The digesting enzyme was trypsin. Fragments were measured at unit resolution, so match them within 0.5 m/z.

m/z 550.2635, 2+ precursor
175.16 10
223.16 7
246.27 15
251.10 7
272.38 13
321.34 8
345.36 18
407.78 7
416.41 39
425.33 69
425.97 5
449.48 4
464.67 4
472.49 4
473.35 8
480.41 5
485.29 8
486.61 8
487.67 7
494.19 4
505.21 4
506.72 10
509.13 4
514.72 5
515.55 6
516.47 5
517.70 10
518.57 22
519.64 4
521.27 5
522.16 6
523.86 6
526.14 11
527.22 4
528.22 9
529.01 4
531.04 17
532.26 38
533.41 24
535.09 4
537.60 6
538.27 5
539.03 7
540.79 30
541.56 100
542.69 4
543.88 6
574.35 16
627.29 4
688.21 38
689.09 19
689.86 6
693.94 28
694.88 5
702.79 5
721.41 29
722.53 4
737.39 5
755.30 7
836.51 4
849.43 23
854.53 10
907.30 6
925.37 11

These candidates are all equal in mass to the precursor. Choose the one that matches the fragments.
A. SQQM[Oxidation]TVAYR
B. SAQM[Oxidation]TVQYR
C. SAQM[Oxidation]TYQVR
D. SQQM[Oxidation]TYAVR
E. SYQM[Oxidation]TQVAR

Candidate E.

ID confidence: 0.99
Fragment ions:
175.16 y1
223.16 a2
246.27 y2
251.10 b2
345.36 y3
416.41 y7-H2O++
425.33 y7++
473.35 y4
506.72 y8++
509.13 b4-NH3
526.14 b4
527.22 b4 M+1
541.56 precursor-H2O++
574.35 y5
627.29 b5
721.41 y6
722.53 y6 M+1
737.39 b6-H2O
755.30 b6
836.51 b7-H2O
849.43 y7
854.53 b7
907.30 b8-H2O
925.37 b8